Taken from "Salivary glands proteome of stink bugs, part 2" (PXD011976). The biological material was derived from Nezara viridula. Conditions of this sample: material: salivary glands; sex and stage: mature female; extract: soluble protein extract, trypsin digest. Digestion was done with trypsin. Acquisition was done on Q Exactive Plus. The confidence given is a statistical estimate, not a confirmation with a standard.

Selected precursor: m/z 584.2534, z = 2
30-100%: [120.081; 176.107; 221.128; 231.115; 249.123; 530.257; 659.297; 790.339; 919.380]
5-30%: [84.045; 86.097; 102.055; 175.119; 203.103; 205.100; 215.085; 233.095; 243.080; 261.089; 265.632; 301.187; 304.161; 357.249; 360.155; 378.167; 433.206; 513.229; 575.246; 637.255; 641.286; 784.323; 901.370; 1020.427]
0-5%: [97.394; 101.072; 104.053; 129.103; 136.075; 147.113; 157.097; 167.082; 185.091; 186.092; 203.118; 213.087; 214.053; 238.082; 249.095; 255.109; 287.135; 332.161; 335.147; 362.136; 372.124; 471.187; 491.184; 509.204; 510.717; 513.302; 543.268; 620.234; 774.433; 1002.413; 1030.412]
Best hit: FTEMEPEER
Probability correct: 0.99
Elemental formula: C49H74N12O19S | Explained intensity: 82% | Cleavages seen: 8 of 8 | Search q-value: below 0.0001 | Measured neutral mass: 1166.492 Da
Identified fragments: 84.045 imm(E-H2O); 102.055 imm(E); 104.053 imm(M); 120.081 imm(F); 175.119 y1+; 221.128 a2+; 231.115 b2-H2O+; 233.095 int EM-CO; 243.080 int EM-H2O; 249.123 b2+; 261.089 int EM; 265.632 y4++; 287.135 y2-NH3+; 304.161 y2+; 360.155 b3-H2O+; 362.136 int TEM; 378.167 b3+; 433.206 y3+; 509.204 b4+; 510.717 y8++; 513.229 y4-NH3+; 530.257 y4+; 575.246 prec-H2O++; 620.234 b5-H2O+; 641.286 y5-H2O+; 659.297 y5+; 790.339 y6+; 901.370 y7-H2O+; 919.380 y7+; 1002.413 y8-H2O+; 1020.427 y8+